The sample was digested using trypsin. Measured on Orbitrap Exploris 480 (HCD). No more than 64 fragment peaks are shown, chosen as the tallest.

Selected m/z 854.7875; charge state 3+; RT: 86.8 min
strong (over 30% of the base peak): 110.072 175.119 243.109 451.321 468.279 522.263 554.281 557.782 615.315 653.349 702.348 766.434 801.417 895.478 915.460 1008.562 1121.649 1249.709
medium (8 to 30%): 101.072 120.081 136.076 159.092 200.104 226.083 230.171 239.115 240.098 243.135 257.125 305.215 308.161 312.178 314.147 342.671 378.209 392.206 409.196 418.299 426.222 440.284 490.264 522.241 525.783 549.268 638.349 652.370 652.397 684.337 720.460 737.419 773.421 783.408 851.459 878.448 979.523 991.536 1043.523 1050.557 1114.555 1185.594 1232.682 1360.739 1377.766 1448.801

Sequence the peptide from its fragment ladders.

Neutral mass 2561.341 Da (precursor m/z 854.7875, 3+).

y ladder (C-terminus first), start = water + proton (19.018):
y1 175.119: +156.101 = R
y2 312.178: +137.059 = H
y3 426.222: +114.044 = N
y4 554.281: +128.059 = Q
y5 653.349: +99.068 = V
y6 766.434: +113.085 = L/I
y7 895.478: +129.044 = E
y8 1008.562: +113.084 = L/I
y9 1121.649: +113.087 = L/I
y10 1249.709: +128.060 = Q
y11 1377.766: +128.057 = Q
y12 1448.801: +71.035 = A
From the last y ion up to MH+: 1113.55 = an unassigned stretch

Reading from the N-terminal end, the b series starts at a proton (1.007):
b1 468.279: +467.272 = Y with the terminal +304.21
b2 615.315: +147.036 = M(+15.99)
b3 702.348: +87.033 = S
b4 801.417: +99.069 = V
b5 915.460: +114.043 = N
b6 1043.523: +128.063 = Q
b7 1114.555: +71.032 = A
b8 1185.594: +71.039 = A

The peptide comes out as (tmtpro)-YM(ox)SVNQAAQQLLEIVQNHR, calculated mass 2561.334 Da. Note that the steps do not separate L from I.

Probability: 99%
Peak assignments:
ion	m/z
y1	175.119
y2	312.178
y3	426.222
y4	554.281
y5	653.349
y6	766.434
y7	895.478
y8	1008.562
y9	1121.649
y10	1249.709
y11	1377.766
y12	1448.801
b1	468.279
b2	615.315
b3	702.348
b4	801.417
b5	915.460
b6	1043.523
b7	1114.555
b8	1185.594
y3-NH3	409.196
y7-NH3	878.448
y8-NH3	991.536
y10-NH3	1232.682
y11-NH3	1360.739
b3-CH4SO	638.349
b3-H2O	684.337
b4-CH4SO	737.419
b4-H2O	783.408
b5-CH4SO	851.459
b6-CH4SO	979.523
b7-CH4SO	1050.557
a1	440.284
a4	773.421
int(QA)	200.104
int(NQ)	243.109
int(LE)	243.135
int(QQ)	257.125
int(NQA)	314.147
imm Q	101.072
imm H	110.072
imm Y	136.076
tag ion	305.215